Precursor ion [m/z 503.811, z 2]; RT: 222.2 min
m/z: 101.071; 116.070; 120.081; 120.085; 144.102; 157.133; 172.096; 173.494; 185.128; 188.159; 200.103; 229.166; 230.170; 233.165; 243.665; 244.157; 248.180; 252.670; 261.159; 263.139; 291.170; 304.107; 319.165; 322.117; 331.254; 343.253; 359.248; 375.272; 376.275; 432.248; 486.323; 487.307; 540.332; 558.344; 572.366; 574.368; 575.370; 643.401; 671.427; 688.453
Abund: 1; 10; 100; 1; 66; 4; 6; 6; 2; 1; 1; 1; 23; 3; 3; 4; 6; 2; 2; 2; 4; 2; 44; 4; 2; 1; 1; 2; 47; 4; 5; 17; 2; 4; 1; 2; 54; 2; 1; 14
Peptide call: (+42.01)-LYLGAAK(+229.16) [good, 90%]
PTMs: acetylation on the N-terminus and a TMT 6/10/11-plex tag on K7
Chemical formula: C45[13C]4H80N9[15N]O12
Cleavages seen: 3 of 6
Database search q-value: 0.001
Protein: Acetyl-CoA carboxylase 1 (ACACA, A0A0B8RW56)
Organism: Sus scrofa
Neutral mass: 1005.607 Da
Annotation:
376.275,y1
575.370,y4
688.453,y5
319.165,b2
432.248,b3
359.248,y1-17
558.344,y4-17
671.427,y5-17
291.170,a2
200.103,int GAA
230.170,intact tag

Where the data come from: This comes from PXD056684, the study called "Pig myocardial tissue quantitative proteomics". This sample is of Sus scrofa domesticus origin. Recorded for this sample: strain: Large White; material: myocardial tissue. The digesting enzyme was trypsin. Acquired on Orbitrap Fusion with HCD.